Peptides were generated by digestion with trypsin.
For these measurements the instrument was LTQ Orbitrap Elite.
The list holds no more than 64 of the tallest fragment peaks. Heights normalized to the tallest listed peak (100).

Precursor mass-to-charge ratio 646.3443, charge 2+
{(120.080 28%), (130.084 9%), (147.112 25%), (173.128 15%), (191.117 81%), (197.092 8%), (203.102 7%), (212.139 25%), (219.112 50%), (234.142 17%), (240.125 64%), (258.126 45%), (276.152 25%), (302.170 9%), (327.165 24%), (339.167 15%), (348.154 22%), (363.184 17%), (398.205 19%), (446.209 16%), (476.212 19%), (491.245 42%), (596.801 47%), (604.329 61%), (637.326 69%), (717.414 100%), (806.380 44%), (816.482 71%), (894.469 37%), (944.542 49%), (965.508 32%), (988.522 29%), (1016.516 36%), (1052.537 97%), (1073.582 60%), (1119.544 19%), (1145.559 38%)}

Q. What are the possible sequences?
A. AFEQVLIQESK - 0.90

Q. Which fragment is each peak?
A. 147.112 y1; 234.142 y2; 363.184 y3; 491.245 y4; 604.329 y5; 717.414 y6; 816.482 y7; 944.542 y8; 1073.582 y9; 219.112 b2; 348.154 b3; 476.212 b4; 191.117 a2; 120.080 imm. F

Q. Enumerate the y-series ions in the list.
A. y1, y2, y3, y4, y5, y6, y7, y8 and y9.

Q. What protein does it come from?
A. Uncharacterized protein (POCTA_138.1.T0780217, A0A8S1W8W5, Paramecium octaurelia), residues 2284 to 2294.

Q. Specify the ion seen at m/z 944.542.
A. The ion at m/z 944.542 is y8, corresponding to the last 8 residues (QVLIQESK), charge 1+.

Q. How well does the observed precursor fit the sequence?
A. Calculated m/z 646.3483 implies an error of -6.1 ppm.